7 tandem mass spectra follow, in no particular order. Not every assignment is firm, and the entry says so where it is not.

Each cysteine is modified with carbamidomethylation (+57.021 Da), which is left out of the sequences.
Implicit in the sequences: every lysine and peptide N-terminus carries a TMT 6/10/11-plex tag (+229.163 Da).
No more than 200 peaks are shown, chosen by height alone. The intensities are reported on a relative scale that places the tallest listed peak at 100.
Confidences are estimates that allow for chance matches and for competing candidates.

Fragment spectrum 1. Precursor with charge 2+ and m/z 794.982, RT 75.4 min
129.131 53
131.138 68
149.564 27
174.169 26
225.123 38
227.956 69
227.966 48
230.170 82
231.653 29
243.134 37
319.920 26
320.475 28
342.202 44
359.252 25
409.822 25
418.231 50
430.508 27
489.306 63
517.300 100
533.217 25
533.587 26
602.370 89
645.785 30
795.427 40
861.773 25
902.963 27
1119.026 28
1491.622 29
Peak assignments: none
Peptide call: no confident match

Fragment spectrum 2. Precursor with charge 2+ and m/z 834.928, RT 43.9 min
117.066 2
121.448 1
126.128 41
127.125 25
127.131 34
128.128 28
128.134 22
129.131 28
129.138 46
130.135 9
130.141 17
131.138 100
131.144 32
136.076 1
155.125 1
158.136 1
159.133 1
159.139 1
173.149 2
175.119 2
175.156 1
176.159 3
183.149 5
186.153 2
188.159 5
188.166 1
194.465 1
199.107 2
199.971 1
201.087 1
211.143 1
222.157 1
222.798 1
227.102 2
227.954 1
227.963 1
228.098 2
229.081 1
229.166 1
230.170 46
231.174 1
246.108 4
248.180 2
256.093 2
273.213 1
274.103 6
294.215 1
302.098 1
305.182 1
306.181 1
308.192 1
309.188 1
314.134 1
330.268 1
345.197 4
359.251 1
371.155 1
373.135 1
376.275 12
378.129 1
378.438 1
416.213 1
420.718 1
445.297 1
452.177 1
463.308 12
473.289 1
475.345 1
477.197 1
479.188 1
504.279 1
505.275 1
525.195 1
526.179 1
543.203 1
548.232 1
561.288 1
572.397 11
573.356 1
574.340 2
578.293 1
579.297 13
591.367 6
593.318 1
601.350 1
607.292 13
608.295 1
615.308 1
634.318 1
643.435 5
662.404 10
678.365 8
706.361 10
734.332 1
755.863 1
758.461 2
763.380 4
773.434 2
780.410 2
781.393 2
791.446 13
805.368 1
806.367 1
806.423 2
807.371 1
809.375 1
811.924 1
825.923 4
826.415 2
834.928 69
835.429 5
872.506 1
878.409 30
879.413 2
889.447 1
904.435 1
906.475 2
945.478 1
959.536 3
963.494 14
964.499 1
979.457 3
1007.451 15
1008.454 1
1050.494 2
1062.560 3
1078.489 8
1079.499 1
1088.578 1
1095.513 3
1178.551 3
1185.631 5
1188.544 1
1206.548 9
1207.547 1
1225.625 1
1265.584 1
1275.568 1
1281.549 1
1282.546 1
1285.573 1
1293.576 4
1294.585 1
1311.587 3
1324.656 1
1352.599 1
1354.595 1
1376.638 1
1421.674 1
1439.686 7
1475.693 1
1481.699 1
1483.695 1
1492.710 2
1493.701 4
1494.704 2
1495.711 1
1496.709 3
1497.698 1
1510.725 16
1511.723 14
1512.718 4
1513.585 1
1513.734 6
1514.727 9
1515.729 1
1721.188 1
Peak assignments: none
Peptide call: unknown

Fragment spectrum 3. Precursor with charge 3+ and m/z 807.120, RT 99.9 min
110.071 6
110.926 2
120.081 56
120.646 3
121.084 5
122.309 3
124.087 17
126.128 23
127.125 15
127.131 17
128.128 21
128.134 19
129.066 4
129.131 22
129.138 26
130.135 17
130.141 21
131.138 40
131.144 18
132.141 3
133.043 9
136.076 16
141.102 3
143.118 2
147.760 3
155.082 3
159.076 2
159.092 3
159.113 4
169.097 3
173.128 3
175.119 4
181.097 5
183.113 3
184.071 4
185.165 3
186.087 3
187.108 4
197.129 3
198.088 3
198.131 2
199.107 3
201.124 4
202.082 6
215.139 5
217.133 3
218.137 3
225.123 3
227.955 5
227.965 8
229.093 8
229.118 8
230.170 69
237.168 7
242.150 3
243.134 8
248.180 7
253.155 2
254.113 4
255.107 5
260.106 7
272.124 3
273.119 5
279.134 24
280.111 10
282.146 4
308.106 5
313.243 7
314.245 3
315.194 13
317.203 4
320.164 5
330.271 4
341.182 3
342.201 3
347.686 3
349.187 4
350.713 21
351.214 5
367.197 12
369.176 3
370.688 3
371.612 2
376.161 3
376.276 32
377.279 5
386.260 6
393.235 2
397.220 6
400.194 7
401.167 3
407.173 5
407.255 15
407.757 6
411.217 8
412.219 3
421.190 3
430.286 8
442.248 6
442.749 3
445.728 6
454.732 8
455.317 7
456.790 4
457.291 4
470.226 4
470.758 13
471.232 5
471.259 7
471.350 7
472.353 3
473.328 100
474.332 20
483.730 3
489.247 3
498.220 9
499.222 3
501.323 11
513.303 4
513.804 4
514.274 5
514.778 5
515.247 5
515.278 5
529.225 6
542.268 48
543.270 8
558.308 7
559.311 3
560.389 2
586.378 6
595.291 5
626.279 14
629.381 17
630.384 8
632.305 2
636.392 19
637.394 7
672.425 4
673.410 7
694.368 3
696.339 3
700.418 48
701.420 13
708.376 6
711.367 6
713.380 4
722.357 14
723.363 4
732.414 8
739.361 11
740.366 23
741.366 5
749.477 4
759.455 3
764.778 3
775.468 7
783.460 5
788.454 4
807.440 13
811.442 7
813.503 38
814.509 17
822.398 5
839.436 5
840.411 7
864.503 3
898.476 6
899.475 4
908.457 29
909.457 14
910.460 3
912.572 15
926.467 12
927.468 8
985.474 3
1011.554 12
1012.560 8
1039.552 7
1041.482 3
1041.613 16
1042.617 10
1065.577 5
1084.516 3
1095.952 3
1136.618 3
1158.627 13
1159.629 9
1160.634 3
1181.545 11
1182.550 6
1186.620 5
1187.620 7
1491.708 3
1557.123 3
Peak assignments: none
Peptide call: none found

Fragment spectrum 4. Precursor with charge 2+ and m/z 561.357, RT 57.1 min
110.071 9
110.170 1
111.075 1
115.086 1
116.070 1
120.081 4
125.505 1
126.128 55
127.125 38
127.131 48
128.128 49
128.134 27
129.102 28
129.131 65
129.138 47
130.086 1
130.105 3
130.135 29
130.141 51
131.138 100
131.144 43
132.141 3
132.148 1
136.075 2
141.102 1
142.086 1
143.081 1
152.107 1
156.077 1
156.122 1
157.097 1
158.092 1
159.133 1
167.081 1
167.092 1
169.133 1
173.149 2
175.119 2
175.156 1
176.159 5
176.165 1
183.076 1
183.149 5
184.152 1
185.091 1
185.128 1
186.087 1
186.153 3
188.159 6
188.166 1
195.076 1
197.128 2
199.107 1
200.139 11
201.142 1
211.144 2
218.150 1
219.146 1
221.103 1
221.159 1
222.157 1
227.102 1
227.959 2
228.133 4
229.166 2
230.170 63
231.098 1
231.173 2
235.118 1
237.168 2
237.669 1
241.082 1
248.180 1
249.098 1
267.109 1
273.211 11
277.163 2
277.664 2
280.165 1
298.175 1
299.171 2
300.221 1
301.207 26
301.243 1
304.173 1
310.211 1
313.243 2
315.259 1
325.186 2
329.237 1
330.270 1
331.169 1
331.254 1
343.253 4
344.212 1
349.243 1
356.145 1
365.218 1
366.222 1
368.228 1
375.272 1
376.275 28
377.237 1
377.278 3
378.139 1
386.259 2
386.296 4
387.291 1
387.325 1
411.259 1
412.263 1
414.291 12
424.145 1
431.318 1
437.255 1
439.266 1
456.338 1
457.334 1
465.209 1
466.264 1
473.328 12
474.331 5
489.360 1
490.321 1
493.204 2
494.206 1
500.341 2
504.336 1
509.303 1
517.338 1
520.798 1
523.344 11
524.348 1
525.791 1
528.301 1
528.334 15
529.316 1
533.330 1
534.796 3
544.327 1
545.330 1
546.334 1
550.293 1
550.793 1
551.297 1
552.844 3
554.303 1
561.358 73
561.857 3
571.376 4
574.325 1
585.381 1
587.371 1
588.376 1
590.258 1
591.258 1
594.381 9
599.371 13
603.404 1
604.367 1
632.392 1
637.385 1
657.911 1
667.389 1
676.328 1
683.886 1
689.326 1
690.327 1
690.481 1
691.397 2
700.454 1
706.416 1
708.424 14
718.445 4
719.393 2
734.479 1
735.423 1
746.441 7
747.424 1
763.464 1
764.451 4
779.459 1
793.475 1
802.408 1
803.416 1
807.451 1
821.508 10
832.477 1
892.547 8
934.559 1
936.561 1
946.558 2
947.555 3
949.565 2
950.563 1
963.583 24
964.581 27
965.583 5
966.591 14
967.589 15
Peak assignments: none
Peptide call: unidentified

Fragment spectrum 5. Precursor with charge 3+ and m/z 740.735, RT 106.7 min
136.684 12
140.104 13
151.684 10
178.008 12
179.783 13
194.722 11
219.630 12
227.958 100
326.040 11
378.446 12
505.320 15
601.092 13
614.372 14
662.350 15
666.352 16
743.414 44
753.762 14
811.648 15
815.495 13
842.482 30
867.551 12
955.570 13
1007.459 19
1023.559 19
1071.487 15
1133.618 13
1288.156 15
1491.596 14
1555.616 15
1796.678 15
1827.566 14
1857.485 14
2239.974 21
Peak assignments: none
Peptide call: none found

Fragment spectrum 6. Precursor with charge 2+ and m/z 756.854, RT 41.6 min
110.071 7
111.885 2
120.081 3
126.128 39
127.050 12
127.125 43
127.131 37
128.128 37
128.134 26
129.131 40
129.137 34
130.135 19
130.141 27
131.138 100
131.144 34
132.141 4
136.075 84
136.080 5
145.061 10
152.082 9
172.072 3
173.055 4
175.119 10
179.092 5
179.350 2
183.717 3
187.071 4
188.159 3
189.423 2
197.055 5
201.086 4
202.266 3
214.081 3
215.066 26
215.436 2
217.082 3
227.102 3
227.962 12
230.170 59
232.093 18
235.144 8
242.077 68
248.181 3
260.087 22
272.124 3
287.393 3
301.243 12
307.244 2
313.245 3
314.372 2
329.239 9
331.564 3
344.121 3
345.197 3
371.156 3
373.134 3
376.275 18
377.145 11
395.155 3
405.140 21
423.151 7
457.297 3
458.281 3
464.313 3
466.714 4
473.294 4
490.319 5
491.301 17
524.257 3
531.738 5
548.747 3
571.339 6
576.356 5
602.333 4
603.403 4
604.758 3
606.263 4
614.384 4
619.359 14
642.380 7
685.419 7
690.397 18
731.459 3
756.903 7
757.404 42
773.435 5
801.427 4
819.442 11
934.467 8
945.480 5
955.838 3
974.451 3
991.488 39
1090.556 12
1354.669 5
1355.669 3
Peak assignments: none
Peptide call: unassigned

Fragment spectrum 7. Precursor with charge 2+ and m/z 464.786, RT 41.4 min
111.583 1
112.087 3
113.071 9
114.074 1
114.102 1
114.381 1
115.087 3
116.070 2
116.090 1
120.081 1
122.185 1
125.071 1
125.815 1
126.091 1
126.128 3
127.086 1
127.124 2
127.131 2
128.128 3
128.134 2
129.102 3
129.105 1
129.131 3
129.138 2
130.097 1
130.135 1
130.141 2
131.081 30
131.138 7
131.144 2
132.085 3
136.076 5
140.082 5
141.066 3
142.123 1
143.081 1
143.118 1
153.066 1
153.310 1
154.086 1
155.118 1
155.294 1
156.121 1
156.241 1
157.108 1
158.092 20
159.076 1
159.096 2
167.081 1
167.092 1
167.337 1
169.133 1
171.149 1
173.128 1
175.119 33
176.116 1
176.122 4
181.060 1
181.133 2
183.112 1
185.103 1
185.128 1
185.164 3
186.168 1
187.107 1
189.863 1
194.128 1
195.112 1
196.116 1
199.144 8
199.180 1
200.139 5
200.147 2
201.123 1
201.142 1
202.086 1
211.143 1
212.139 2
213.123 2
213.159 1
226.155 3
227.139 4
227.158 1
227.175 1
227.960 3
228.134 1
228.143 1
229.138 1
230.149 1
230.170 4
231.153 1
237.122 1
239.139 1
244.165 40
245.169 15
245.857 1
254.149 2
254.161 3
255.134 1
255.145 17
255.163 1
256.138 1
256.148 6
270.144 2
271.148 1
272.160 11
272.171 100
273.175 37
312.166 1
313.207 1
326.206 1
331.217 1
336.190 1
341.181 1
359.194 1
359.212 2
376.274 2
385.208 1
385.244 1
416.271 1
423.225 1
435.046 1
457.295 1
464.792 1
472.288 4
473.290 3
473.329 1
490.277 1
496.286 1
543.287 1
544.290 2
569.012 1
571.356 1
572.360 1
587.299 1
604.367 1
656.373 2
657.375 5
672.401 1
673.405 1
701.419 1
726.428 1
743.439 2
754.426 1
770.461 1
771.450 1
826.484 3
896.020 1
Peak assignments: none
Peptide call: no peptide assigned

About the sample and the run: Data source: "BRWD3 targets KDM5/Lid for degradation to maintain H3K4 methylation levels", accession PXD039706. Organism of origin: Drosophila melanogaster. Sample conditions: material: embryos; time: 18-24 h after egg laying; extract: anti-HA immunoprecipitation; mixed conditions: BRWD3-HA IP and Oregon-R control IP, 3 replicates each. The protease used was trypsin. Fragmentation: HCD; instrument: Orbitrap Fusion.